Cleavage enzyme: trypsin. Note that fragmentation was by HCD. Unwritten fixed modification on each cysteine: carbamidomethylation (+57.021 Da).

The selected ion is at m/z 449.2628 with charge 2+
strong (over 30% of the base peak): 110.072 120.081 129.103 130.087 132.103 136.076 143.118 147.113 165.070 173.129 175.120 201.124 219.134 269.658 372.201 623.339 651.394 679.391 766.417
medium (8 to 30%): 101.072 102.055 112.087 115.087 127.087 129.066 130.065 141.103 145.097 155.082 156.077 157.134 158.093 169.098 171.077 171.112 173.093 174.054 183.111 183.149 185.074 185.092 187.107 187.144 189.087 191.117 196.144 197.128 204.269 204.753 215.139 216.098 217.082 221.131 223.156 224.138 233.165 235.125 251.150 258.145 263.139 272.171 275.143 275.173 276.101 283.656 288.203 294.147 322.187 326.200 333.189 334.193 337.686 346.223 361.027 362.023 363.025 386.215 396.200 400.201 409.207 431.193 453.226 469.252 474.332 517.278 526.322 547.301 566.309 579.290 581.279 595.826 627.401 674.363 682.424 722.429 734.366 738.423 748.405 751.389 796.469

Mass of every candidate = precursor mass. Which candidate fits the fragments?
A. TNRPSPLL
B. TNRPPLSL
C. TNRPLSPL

Candidate B, TNRPPLSL. Matched b and y fragment ions: 9 for A, 13 for B and 9 for C.

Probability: 0.99
Fragment matches: {"y(1)": 132.103, "y(2)": 219.134, "y(5)": 526.322, "y(6)": 682.424, "y(7)": 796.469, "b(2)": 216.098, "b(3)": 372.201, "b(4)": 469.252, "b(4)^2+": 235.125, "b(5)": 566.309, "b(5)^2+": 283.656, "b(6)": 679.391, "b(7)": 766.417, "y(2)-18": 201.124, "b(5)-17^2+": 275.143, "b(7)-18": 748.405, "a(6)": 651.394, "a(7)": 738.423, "imm. R-17": 112.087}